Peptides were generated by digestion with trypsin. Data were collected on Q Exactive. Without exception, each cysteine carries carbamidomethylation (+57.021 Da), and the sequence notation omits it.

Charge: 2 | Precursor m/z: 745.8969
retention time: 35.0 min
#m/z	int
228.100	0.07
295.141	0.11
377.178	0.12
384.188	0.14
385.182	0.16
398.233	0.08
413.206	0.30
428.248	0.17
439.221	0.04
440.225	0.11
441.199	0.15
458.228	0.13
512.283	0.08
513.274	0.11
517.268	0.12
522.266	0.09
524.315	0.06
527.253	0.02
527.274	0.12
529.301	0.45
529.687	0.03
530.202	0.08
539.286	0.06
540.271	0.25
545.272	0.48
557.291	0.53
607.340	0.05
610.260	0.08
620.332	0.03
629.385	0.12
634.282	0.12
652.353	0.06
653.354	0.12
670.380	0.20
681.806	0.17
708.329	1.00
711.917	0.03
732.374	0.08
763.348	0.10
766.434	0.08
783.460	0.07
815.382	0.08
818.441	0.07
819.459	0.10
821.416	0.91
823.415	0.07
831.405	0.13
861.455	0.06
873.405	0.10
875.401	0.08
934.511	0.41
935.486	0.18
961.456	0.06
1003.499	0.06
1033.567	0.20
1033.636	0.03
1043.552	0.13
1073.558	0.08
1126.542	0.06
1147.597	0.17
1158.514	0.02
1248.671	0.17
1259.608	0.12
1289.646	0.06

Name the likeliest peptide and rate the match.
1. EITNVILYGSPER [confident]

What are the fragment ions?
{"384.188": "y3-17", "428.248": "internal-ITNV", "441.199": "b4-17", "458.228": "b4", "527.253": "y5-18", "529.301": "a5", "539.286": "b5-18", "540.271": "b5-17", "545.272": "y5", "557.291": "b5", "653.354": "b6-17", "670.380": "b6", "708.329": "y6", "766.434": "b7-17", "783.460": "b7", "821.416": "y7", "934.511": "y8", "1033.567": "y9", "1073.558": "b10-17", "1147.597": "y10", "1248.671": "y11"}

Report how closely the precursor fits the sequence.
That is an error of +1.1 ppm, since the calculated m/z is 745.8961.

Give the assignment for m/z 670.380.
The m/z 670.380 peak is b6, meaning the first 6 residues (EITNVI), charge 1+.

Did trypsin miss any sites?
No, none.

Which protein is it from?
Uncharacterized protein (CHLRE_03g145867v5, A0A2K3DVD3), residues 720 to 732.